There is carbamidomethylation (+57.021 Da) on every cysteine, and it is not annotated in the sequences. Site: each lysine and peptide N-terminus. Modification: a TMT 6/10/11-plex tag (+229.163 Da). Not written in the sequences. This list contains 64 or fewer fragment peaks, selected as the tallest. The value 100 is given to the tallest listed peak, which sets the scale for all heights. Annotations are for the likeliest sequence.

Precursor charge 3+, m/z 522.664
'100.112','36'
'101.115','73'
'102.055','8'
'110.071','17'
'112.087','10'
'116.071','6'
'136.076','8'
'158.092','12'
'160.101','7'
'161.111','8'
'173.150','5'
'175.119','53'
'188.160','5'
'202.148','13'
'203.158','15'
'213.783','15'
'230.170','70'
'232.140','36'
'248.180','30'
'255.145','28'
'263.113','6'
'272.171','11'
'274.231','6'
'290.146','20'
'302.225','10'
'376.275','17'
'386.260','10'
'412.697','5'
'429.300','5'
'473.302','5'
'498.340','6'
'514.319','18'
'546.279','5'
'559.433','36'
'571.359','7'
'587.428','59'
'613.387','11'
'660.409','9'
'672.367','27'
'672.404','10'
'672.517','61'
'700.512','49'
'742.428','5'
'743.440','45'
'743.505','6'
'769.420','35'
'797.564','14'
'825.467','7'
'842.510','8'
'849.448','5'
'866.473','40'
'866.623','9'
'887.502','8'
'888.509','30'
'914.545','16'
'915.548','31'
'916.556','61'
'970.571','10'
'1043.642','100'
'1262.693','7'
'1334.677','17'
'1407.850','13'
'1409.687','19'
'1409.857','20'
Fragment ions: 175.119 -> y1 +R, 672.367 -> y6, 769.420 -> y7 +P, 866.473 -> y8 +P, 587.428 -> b1 +K, 700.512 -> b2 +I, 797.564 -> b3 +P, 158.092 -> y1-17, 849.448 -> y8-17, 559.433 -> a1, 672.517 -> a2, 102.055 -> immonium E, 112.087 -> immonium R-17, 230.170 -> cleaved tag
Best candidate: KIPPPIGTER
How sure: 99%
Next best: none found
Mods: only the fixed ones
Elemental formula: C66[13C]8H126N16[15N]2O18
Matched intensity: 35%
From protein: Ankyrin repeat and KH domain-containing protein 1 (ANKHD1, Q8IWZ3)
Protein positions: 2363-2372
Organism: Homo sapiens
Residues whose order the peaks leave open: P5-E9

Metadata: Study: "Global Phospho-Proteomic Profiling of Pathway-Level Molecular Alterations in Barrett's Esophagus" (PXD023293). Sample origin: Homo sapiens. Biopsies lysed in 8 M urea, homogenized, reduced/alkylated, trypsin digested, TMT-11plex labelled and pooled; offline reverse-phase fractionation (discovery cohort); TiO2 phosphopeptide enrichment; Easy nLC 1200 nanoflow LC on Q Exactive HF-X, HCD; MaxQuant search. Sample conditions: material: esophageal biopsy; multiplexed: Barrett's esophagus, paired adjacent normal and non-Barrett's control biopsies. Protein digestion was performed with trypsin. MS instrument: Q Exactive HF-X. Fragments with a clear isotope pattern were recalculated as singly charged ions.